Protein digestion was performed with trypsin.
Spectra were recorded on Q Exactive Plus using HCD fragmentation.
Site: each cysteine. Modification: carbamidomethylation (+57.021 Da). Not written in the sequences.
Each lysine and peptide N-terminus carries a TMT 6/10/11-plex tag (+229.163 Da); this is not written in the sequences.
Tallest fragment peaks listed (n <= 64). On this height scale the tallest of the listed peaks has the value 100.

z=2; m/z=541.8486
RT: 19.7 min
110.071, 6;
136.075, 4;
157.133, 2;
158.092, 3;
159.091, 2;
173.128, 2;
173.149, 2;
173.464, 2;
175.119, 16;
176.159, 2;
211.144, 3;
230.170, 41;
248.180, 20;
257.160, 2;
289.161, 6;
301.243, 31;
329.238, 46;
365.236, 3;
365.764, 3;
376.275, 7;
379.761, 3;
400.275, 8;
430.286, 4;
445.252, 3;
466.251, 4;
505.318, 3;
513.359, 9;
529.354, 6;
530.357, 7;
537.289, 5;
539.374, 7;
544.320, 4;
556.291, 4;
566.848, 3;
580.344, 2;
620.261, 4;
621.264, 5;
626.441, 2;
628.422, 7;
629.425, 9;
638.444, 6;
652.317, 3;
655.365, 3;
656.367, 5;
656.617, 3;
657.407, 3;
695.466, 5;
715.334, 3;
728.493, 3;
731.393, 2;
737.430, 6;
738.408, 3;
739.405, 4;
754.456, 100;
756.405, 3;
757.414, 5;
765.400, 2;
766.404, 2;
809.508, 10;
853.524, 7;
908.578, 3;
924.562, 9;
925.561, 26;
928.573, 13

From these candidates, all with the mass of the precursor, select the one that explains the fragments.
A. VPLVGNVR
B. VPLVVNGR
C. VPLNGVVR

Option A, VPLVGNVR.

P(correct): 0.99
Ions assigned:
y1-17	158.09
y1	175.12
internal-PL	211.14
tag ion	230.17
y2-17	257.16
a1	301.24
b1	329.24
y4	445.25
b3	539.37
y5	544.32
internal-PLVGNV	580.34
b4	638.44
y6	657.41
b5	695.47
y7-17	737.43
y7	754.46
b6	809.51
b7	908.58